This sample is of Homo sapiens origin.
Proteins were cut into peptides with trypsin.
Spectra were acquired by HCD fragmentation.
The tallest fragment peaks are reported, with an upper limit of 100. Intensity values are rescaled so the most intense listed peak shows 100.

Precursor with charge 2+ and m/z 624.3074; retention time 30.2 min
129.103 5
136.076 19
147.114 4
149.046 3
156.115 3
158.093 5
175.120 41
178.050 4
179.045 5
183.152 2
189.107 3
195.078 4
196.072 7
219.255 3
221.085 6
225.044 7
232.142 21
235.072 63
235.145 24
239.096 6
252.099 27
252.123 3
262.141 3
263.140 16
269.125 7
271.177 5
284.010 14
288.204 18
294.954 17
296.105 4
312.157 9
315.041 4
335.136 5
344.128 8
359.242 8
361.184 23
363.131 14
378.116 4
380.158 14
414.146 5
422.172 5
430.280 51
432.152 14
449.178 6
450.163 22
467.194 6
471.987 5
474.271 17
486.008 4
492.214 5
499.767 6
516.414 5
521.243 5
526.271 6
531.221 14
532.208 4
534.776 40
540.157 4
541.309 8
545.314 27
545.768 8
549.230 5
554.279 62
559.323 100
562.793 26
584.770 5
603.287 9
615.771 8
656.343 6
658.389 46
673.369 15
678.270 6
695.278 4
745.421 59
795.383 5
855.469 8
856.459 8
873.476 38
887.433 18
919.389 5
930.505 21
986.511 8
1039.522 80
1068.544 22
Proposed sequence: [+42.0106]-M[+15.9949]QGQSVEAALR, firm
Modified residues: acetylation on the N-terminus and oxidation on M1
Chemical formula: C50H86N16O19S
Precursor mass error: +2.1 ppm
Share of listed intensity explained: 33%
Protein match: NF-kappa-B essential modulator (IKBKG, Q9Y6K9)
Protein positions: 204-214
Neutral mass: 1246.600 Da
Order not fixed by the main ion series: M1-Q2
Peak identities:
y1 175.120
y2 288.204
y3 359.242
y4 430.280
y5 559.323
y6 658.389
y7 745.421
y8 873.476
y9 930.505
y1-NH3 158.093
y2-NH3 271.177
y5-H2O 541.309
y8-H2O 855.469
y8-NH3 856.459